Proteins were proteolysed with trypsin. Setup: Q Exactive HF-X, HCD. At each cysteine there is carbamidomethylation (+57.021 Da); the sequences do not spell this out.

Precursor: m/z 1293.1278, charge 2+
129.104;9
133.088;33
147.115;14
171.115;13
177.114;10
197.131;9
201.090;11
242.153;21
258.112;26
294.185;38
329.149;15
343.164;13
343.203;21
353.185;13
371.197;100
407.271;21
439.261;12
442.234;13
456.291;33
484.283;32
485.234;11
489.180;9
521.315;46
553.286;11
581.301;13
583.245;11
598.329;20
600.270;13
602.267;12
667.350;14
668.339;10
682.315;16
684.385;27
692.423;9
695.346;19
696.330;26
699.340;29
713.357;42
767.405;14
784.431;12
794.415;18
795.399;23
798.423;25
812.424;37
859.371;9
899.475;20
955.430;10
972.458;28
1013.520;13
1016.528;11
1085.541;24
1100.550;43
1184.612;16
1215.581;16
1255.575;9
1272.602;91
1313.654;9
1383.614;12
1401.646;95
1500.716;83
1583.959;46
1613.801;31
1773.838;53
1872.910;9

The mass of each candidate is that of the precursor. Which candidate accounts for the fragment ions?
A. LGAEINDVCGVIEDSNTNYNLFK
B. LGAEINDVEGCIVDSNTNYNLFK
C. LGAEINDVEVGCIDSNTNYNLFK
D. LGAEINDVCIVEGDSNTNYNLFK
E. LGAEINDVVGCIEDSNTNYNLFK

D; LGAEINDVCIVEGDSNTNYNLFK.

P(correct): 99%
Identified fragments:
m/z 147.12: y(1)
m/z 294.19: y(2)
m/z 407.27: y(3)
m/z 521.32: y(4)
m/z 684.39: y(5)
m/z 798.42: y(6)
m/z 899.48: y(7)
m/z 1013.52: y(8)
m/z 1100.55: y(9)
m/z 1215.58: y(10)
m/z 1272.60: y(11)
m/z 1401.65: y(12)
m/z 1500.72: y(13)
m/z 1613.80: y(14)
m/z 1773.84: y(15)
m/z 1872.91: y(16)
m/z 171.12: b(2)
m/z 242.15: b(3)
m/z 371.20: b(4)
m/z 484.28: b(5)
m/z 598.33: b(6)
m/z 713.36: b(7)
m/z 812.42: b(8)
m/z 972.46: b(9)
m/z 1085.54: b(10)
m/z 1184.61: b(11)
m/z 1313.65: b(12)
m/z 129.10: y(1)-H2O
m/z 667.35: y(5)-NH3
m/z 1255.58: y(11)-NH3
m/z 353.19: b(4)-H2O
m/z 581.30: b(6)-NH3
m/z 695.35: b(7)-H2O
m/z 696.33: b(7)-NH3
m/z 794.42: b(8)-H2O
m/z 795.40: b(8)-NH3
m/z 955.43: b(9)-NH3
m/z 343.20: a(4)
m/z 456.29: a(5)
m/z 784.43: a(8)
m/z 201.09: int AE
m/z 258.11: int GAE
m/z 329.15: int NDV
m/z 343.16: int IND
m/z 442.23: int INDV
m/z 489.18: int NDVC